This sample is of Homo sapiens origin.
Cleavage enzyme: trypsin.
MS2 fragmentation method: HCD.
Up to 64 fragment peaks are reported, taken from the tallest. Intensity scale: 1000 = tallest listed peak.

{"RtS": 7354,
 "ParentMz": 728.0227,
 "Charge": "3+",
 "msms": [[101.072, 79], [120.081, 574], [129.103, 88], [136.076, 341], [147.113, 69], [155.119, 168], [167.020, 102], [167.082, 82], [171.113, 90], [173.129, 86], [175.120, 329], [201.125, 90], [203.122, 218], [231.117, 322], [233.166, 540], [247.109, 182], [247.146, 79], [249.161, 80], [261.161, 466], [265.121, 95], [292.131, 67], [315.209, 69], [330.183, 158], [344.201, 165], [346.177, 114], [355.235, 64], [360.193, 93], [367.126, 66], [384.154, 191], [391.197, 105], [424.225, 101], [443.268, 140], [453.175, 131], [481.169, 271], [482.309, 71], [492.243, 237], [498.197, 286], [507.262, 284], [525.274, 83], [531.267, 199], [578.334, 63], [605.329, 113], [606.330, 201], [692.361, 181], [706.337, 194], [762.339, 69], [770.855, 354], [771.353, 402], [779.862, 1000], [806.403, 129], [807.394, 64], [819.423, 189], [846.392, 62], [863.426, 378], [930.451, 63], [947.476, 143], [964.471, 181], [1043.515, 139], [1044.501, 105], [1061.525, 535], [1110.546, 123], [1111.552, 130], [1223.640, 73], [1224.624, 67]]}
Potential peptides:
* FLYTVPN[+0.9840]GNNPTGNSLTSER [leaning, 75%]
* FLYTVPNGNN[+0.9840]PTGNSLTSER [doubtful, 10%]
* FLYTVPNGN[+0.9840]NPTGNSLTSER [doubtful, 10%]
The site of the modification is ambiguous.
Taxon: Homo sapiens; Neutral mass: 2181.046 Da
Fragment annotation, taking the likeliest candidate: y1 175.120, y3 391.197, y4 492.243, y5 605.329, y6 692.361, y7 806.403, y8 863.426, y9 964.471, y10 1061.525, y10^2 531.267, y15^2 779.862, b2 261.161, b3 424.225, b4 525.274, y8-NH3 846.392, y10-H2O 1043.515, y10-NH3 1044.501, y15-H2O^2 770.855, y15-NH3^2 771.353, b4-H2O 507.262, b5-H2O 606.330, a2 233.166, int. TV-CO 173.129, int. TV 201.125, int. YT-H2O 247.109, int. YT 265.121, int. PN[+0.9840]GN 384.154, int. PN[+0.9840]GNN 498.197, imm F 120.081, imm Y 136.076
Likely co-fragmented peptide: VMLYQISEEVSR (2+), giving b2 231.117, b3 344.201, y6 706.337, y7 819.423, y9 1110.546, y10 1223.640